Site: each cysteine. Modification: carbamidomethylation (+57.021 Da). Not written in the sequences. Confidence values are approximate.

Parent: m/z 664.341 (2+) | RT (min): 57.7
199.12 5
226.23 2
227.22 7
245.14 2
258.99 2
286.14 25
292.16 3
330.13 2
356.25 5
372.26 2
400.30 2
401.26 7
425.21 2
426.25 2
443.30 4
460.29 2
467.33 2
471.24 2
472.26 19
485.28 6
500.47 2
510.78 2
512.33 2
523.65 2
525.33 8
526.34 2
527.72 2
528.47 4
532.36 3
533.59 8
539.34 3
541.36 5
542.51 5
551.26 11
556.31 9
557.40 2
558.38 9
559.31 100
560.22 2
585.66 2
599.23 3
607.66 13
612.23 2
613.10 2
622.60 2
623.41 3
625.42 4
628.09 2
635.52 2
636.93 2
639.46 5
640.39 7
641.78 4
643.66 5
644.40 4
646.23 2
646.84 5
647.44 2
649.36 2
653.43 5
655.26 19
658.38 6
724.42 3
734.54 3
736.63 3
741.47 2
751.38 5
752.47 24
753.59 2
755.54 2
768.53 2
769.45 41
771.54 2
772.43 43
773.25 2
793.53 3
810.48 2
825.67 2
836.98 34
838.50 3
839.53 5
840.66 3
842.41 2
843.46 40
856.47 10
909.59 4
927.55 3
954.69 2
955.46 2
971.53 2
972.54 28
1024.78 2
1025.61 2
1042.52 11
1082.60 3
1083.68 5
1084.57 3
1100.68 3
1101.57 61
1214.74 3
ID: ILEEANVSADTR[+10.0083]
Confidence: 0.99
Other candidates: none
Mods: a heavy SILAC label on R12
Molecular formula: C48[13C]6H92N12[15N]4O22
Bonds covered: 10 of 11
Measured neutral mass: 1326.667 Da
Order not fixed by the main ion series: T11-R12
Fragment assignments:
mz,ion
286.14,y2
401.26,y3
472.26,y4
559.31,y5
658.38,y6
772.43,y7
843.46,y8
972.54,y9
1101.57,y10
551.26,y10^2
1214.74,y11
607.66,y11^2
227.22,b2
356.25,b3
485.28,b4
556.31,b5
769.45,b7
856.47,b8
927.55,b9
1042.52,b10
541.36,y5-H2O
640.39,y6-H2O
653.43,b6-NH3
751.38,b7-H2O
752.47,b7-NH3
838.50,b8-H2O
839.53,b8-NH3
909.59,b9-H2O
1025.61,b10-NH3
199.12,a2
741.47,a7
655.26,precursor-H2O^2
557.40,b5 13C
560.22,y5 13C
753.59,b7-NH3 13C
773.25,y7 13C
840.66,b8-NH3 13C

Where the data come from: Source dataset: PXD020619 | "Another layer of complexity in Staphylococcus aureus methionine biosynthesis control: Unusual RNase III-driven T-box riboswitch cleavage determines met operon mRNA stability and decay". Sample species: Staphylococcus aureus subsp. aureus str. Newman. Enzymatic digestion was performed using trypsin. Fragmentation used: CID. Fragment m/z values are accurate only to about 0.5.